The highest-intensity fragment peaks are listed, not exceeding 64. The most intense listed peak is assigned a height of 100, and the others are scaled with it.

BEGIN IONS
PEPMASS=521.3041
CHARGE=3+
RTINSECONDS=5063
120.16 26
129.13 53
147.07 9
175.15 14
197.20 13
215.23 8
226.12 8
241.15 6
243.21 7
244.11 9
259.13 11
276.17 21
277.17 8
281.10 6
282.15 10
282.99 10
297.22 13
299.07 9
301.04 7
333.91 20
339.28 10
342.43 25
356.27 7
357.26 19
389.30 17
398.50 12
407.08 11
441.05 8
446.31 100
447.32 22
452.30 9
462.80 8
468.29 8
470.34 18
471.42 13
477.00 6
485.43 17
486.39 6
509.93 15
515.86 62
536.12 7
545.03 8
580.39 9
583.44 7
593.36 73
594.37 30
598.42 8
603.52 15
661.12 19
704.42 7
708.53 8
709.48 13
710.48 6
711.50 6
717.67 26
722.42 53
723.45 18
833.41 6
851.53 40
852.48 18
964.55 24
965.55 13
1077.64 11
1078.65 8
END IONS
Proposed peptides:
* KLDKLLEEFGLTR, near certain, 99%
Modified residues: none
Elemental formula: C71H120N18O21
Theoretical neutral mass: 1560.8875 Da
Error: +1.9 ppm
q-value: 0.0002
Precursor neutral mass: 1560.890 Da
Residues whose order the peaks leave open: none
Annotation: imm F at 120.16; y1 at 175.15; b4^2 at 243.21; y2-NH3 at 259.13; y2 at 276.17; y5^2 at 297.22; b3-H2O at 339.28; b6^2 at 356.27; b3 at 357.26; y3 at 389.30; y11^3 at 441.05; y4 at 446.31; y4+i at 447.32; b4-NH3 at 468.29; b4 or b8^2 at 485.43; b5-H2O at 580.39; y5 at 593.36; y5+i at 594.37; b5 at 598.42; y10^2 at 603.52; y11^2 at 661.12; y6-H2O at 704.42; y12-H2O^2 at 708.53; y12^2 at 717.67; y6 at 722.42; y6+i at 723.45; y7-H2O at 833.41; y7 at 851.53; y7+i at 852.48; y8 at 964.55; y8+i at 965.55; y9 at 1077.64; y9+i at 1078.65

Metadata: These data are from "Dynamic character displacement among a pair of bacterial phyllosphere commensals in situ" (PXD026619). Species in the dataset: Rhizobium sp. Leaf68 and Sphingomonas sp. Leaf257. Cleaved with trypsin. The peptide ions were fragmented by HCD; the mass spectrometer was Orbitrap Fusion. The fragment scans are low resolution (about ±0.5 m/z).